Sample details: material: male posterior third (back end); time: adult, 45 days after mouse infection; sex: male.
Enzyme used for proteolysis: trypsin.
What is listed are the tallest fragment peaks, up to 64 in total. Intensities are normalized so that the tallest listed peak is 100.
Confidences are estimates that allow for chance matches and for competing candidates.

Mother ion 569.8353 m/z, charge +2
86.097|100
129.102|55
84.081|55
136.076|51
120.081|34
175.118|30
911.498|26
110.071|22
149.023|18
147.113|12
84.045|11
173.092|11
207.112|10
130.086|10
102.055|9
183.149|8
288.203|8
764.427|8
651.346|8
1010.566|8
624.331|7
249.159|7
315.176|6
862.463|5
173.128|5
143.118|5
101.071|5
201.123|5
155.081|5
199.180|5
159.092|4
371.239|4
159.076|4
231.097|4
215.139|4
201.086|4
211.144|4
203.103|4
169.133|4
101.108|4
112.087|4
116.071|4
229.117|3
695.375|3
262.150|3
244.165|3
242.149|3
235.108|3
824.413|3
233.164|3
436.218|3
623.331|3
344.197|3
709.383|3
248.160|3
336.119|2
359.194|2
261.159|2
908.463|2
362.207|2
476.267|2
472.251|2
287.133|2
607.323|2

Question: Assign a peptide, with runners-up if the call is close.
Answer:
- KVFLTFVER | almost certain, 99%

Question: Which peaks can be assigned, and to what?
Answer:
175.118: y1
651.346: y5
764.427: y6
911.498: y7
1010.566: y8
287.133: y2-NH3
211.144: b2-NH3
101.108: a1
344.197: internal-FLT-H2O
362.207: internal-FLT
84.045: E-H2O immonium
84.081: K-NH3 immonium
86.097: L/I immonium
102.055: E immonium
112.087: R-NH3 immonium
120.081: F immonium

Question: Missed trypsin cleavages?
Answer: Yes, 1: after K1.

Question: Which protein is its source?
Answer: carbonyl reductase (NADPH) (G4VQT7), residues 71 to 79 (not unique: other genes encoding it, 1).